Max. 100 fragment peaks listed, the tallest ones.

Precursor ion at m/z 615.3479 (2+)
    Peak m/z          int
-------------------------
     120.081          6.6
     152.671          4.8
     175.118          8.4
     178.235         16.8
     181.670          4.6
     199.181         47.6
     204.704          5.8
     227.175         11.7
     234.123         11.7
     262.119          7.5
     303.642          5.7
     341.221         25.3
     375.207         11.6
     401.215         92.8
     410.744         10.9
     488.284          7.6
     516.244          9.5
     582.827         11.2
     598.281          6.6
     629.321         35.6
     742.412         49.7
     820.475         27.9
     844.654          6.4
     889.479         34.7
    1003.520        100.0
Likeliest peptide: LLNFLLDPER
Chance of being right: 0.99
PTMs: none
Elemental formula: C57H92N14O16
Calculated monoisotopic mass: 1228.6816 Da
Mass error: -0.3 ppm
Share of listed intensity explained: 80%
Cleavages seen: 7 of 9
From protein: Epimerase family protein SDR39U1 isoform X1 (LOC113496065, A0A7E5VRH2)
Residues: 255-264
Measured neutral mass: 1228.681 Da
Order not shown by the fragments: P8-E9
Annotated peaks:
  120.081 F immonium
  175.118 y1
  199.181 a2
  227.175 b2
  234.123 NF-CO internal
  262.119 NF internal
  341.221 b3
  401.215 y3
  488.284 b4
  516.244 y4
  629.321 y5
  742.412 y6
  889.479 y7
  1003.520 y8

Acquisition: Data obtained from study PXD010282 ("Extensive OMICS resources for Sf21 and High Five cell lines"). The study covers Spodoptera frugiperda and Trichoplusia ni. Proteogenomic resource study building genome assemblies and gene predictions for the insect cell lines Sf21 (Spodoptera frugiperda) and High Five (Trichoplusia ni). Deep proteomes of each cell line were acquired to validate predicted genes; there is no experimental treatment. Conditions of this sample: strain: High Five; material: cells; extract: tryptic peptides, high pH reversed-phase prefractionated; method: MaxQuant Andromeda peak list, HCD FTMS. The peptides come from proteins digested with trypsin. Fragments with a clear isotope pattern were recalculated as singly charged ions.